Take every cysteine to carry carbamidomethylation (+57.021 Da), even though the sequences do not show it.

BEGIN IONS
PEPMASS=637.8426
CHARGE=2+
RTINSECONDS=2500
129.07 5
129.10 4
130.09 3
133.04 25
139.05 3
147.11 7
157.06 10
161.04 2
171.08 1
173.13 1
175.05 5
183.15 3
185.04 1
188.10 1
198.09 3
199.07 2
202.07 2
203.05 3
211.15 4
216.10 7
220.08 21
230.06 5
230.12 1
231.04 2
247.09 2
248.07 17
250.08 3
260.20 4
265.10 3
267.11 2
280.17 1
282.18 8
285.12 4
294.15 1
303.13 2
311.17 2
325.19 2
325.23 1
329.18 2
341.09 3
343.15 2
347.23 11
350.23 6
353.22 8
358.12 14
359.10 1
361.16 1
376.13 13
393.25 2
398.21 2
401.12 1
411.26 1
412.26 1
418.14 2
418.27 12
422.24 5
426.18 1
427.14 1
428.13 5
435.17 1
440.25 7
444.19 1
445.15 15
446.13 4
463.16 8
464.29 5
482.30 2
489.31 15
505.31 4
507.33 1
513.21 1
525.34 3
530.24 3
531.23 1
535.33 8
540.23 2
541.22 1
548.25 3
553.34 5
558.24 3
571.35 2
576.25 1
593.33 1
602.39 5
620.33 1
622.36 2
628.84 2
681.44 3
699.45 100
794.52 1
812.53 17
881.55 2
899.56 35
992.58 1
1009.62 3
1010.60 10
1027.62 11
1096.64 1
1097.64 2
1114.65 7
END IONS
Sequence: CSQSLPLAASLK
ID confidence: 99%
Runners-up: none found
Intensity explained: 80%
Bonds covered: 11 of 11
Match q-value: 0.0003
Observed mass: 1273.671 Da
Specificity: one end was not made by the enzyme
Annotation:
y7: 699.45
y9: 899.56
a1: 133.04
a2: 220.08
b2: 248.07
y8: 812.53
y5: 489.31
b4-H2O: 445.15
b3-H2O: 358.12
b3: 376.13
y4: 418.27
y10: 1027.62
y3: 347.23
y10-NH3: 1010.60
PLAA internal: 353.22
b4: 463.16
PLA internal: 282.18
PLAAS internal: 440.25
SQ internal: 216.10
y11: 1114.65
y1: 147.11
y7^2: 350.23
PLAASL internal: 553.34
y6: 602.39
b2-H2O: 230.06
y1-H2O: 129.10
b4-NH3: 446.13
y2: 260.20
LP internal: 211.15
SQS-H2O internal: 285.12
y10-H2O^2: 505.31
b5-H2O: 558.24
y7-H2O: 681.44
y1-NH3: 130.09
LP-CO internal: 183.15
SQ-H2O internal: 198.09
y10-H2O: 1009.62
a5: 548.25
SQS internal: 303.13
precursor-H2O^2: 628.84
y11-NH3: 1097.64
QSL-H2O internal: 311.17
y9-H2O: 881.55
QSL internal: 329.18
a4: 435.17
b3-NH3: 359.10
SLPL internal: 411.26
b5: 576.25
AAS internal: 230.12
SQ-CO internal: 188.10
y8-H2O: 794.52
y11-H2O: 1096.64

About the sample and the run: The protein sample was treated with trypsin for digestion. MS instrument: Orbitrap Exploris 480 | fragmentation: HCD.